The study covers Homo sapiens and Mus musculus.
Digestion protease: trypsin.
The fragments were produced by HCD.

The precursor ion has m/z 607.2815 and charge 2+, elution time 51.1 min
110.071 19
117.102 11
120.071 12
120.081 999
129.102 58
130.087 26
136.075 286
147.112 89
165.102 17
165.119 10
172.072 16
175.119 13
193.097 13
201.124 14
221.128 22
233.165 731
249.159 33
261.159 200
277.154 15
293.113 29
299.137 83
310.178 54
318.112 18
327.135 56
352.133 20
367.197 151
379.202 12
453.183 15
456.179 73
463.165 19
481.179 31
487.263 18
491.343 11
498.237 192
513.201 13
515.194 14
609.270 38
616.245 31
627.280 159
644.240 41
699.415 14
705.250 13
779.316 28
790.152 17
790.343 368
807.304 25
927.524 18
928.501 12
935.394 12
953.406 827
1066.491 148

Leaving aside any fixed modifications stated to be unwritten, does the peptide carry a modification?
No modifications to list.

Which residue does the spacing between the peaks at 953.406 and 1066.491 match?
Observed 113.085, residue mass 113.084, matched to leucine or isoleucine (L/I).

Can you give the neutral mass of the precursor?
1212.548 Da. Working: subtract the proton mass 1.00728 from the m/z, then multiply by 2.

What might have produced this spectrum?
FLYYEMGYK
Chance of being right: 99%
Also possible: none close

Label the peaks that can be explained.
y1 (147.11), y2 (310.18), y3 (367.20), y4 (498.24), y5 (627.28), y6 (790.34), y7 (953.41), y8 (1066.49), b2 (261.16), y1-18 (129.10), y1-17 (130.09), y5-18 (609.27), y7-18 (935.39), a2 (233.17), int. LY-28 (249.16), int. LY (277.15), int. YE (293.11), int. YY-28 (299.14), int. EMG (318.11), int. YY (327.14), int. MGY (352.13), int. YYE (456.18), imm F (120.08), imm Y (136.08)